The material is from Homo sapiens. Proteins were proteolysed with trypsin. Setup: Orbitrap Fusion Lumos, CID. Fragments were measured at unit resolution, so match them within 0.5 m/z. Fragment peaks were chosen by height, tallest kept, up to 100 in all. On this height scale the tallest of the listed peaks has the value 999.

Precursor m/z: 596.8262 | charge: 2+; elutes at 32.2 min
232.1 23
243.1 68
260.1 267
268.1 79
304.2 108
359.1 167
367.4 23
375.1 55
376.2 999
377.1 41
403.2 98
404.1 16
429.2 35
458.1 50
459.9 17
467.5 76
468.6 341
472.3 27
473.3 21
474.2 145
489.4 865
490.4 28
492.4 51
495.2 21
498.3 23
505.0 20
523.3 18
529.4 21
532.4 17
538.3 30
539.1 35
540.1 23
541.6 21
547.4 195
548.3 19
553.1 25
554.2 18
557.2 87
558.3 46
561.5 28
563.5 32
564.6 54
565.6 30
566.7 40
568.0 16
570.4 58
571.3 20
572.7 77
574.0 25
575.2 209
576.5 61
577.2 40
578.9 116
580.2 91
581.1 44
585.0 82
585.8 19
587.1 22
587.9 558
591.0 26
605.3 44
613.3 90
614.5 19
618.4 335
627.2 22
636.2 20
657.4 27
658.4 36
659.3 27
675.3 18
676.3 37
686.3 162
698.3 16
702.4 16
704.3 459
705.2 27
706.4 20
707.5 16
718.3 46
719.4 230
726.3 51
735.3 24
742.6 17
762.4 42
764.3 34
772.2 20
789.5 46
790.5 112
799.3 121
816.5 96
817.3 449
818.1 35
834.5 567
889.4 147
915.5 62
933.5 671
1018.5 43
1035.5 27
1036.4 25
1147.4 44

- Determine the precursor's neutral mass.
  Mass (neutral) 1191.638 Da, computed as (m/z − 1.00728) × 2.

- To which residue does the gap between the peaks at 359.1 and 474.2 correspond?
  The gap comes to 115.1. The residue that fits is aspartate (D), residue mass 115.0.

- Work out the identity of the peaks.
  {"a2": 232.1, "b2": 260.1, "b3": 359.1, "y1": 376.2, "y1 iso1": 377.1, "y2-NH3": 472.3, "b4": 474.2, "y2": 489.4, "y2 iso1": 490.4, "y7(2+)": 547.4, "b5-H2O": 557.2, "b5": 575.2, "parent-H2O(2+)": 587.9, "y3": 618.4, "a6": 676.3, "b6-H2O": 686.3, "b6": 704.3, "b6 iso1": 705.2, "y4": 719.4, "b7-H2O": 799.3, "y5-H2O": 816.5, "b7": 817.3, "y5": 834.5, "y6-H2O": 915.5, "y6": 933.5}

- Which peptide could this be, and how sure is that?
  VC(cam)VDTEIK(tmt) [almost certain, 99%]

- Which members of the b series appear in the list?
  b2, b3, b4, b5, b6 and b7.

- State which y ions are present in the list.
  y1, y2, y3, y4, y5, y6 and y7.

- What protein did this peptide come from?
  tRNA pseudouridine(38/39) synthase (PUS3, Q9BZE2), residues 471 to 478.